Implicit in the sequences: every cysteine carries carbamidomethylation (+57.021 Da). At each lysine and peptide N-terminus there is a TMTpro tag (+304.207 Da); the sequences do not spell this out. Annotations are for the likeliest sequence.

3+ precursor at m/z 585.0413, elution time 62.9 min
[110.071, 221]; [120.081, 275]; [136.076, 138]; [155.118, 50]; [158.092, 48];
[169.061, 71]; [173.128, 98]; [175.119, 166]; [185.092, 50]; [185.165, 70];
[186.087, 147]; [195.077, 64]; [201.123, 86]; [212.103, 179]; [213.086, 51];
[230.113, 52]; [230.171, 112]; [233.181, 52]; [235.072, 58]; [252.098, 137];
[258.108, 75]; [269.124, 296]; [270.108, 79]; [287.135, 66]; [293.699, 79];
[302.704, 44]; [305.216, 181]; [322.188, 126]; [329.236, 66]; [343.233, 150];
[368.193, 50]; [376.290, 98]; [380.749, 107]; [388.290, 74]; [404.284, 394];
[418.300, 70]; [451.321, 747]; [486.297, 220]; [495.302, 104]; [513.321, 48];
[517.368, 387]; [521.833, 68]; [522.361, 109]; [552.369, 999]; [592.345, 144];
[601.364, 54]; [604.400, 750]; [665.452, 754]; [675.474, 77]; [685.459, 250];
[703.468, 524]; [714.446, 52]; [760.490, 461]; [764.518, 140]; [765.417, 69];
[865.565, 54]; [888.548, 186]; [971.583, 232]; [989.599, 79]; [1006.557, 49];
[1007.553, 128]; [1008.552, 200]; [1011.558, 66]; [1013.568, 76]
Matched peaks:
451.321,y1 +K
552.369,y2 +T
665.452,y3 +I
764.518,y4 +V
865.565,y5 +T
404.284,b1 +V
517.368,b2 +I
604.400,b3 +S
703.468,b4 +V
760.490,b5 +G
888.548,b6 +Q
989.599,b7 +T
685.459,b4-H2O
971.583,b7-H2O
376.290,a1
675.474,a4
158.092,GQ-CO internal
173.128,IS-CO internal
186.087,GQ internal
201.123,IS internal
212.103,QT-H2O internal
230.113,QT internal
269.124,GQT-H2O internal
287.135,GQT internal
305.216,cleaved tag
Candidates:
1) VISVGQTVITK (prob. 99%)
Modifications: only the fixed ones; Share of listed intensity explained: 66%; Bond coverage: 10 of 10; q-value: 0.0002; Protein: Lysine-specific demethylase 4C (KDM4C, Q9H3R0); Position in protein: 878-888; Taxon: Homo sapiens; Residues whose order the peaks leave open: none

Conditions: Derived from Homo sapiens. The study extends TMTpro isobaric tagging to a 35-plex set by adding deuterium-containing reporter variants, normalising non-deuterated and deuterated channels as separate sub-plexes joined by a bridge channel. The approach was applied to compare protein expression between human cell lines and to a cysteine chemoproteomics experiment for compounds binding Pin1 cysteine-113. Digestion protease: trypsin. Dissociation method: HCD.